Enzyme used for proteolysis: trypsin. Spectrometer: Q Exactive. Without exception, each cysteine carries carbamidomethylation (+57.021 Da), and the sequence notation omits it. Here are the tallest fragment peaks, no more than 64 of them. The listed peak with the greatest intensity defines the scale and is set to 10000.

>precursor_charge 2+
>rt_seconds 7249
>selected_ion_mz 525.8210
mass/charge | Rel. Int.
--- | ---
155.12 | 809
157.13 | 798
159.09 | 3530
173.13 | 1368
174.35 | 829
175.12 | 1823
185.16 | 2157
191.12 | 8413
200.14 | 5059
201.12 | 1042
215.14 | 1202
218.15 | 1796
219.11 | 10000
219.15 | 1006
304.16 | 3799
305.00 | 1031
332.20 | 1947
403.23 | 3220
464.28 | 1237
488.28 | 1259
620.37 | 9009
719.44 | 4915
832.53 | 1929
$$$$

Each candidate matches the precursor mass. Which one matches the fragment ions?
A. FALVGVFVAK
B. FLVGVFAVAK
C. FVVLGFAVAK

A (FALVGVFVAK).

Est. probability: 99%
Assignments: 218.15: y2, 464.28: y4, 620.37: y6, 719.44: y7, 832.53: y8, 219.11: b2, 332.20: b3, 488.28: b5, 200.14: y2-H2O, 201.12: y2-NH3, 191.12: a2, 304.16: internal GVF